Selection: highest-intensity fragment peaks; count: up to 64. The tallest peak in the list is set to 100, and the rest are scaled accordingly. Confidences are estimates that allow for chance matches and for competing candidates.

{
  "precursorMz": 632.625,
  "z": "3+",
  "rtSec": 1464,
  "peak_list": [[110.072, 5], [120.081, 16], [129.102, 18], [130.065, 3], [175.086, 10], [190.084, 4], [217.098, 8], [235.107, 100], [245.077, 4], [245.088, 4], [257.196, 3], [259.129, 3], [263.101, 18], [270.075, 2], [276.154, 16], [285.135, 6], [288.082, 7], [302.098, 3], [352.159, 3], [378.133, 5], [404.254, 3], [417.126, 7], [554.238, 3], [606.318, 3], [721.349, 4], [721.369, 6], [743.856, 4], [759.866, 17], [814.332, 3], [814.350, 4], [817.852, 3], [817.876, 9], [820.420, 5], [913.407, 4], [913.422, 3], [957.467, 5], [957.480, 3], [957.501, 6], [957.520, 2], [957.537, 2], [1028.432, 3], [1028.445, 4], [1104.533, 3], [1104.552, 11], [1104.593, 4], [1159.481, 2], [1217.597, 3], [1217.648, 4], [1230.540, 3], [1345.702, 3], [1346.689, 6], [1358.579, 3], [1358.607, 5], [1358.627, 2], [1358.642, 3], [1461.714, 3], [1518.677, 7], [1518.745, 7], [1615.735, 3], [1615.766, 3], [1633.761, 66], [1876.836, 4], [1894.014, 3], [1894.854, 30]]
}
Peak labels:
* 276.15 = y2 +KE
* 404.25 = y3 +K
* 606.32 = y5 +MA
* 721.35 = y6 +D
* 820.42 = y7 +V
* 957.48 = y8 +H
* 1104.55 = y9 +F
* 1217.65 = y10 +I
* 1346.69 = y11 +E
* 1461.71 = y12 +D
* 1518.75 = y13 +G
* 759.87 = y13^2+
* 1633.76 = y14 +D
* 263.10 = b2 +DF
* 378.13 = b3 +D
* 259.13 = y2-17
* 130.07 = y2-17^2+
* 1615.74 = y14-18
* 245.09 = b2-18
* 417.13 = b4-18
* 235.11 = a2
* 245.08 = internal-DE
* 257.20 = internal-KK
* 285.14 = internal-FH
* 288.08 = internal-DGD
* 302.10 = internal-GDE
* 352.16 = internal-HVD
* 110.07 = H immonium
* 120.08 = F immonium
Rank 1: DFDGDEIFHVDMAKKE
Conf.: 0.99
Next best: -
PTMs: none
Intensity explained: 65%
Bond coverage: 12 of 15
Source protein: HLA class II histocompatibility antigen, DR alpha chain (HLA-DRA, P01903)
Taxon: Homo sapiens
Measured neutral mass: 1894.853 Da

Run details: The sample was sourced from Homo sapiens. Conditions of this sample: run type: fraction series; strain: IHW09075; material: HLA-homozygous B lymphoblastoid cells; medium: RPMI with 15% fetal bovine serum and sodium pyruvate; extract: HLA-DQ-bound peptides (SPVL3 antibody affinity eluate); fraction: RP-HPLC fraction 21. Protease digestion: not performed. Tandem mass spectra were obtained on TripleTOF 5600.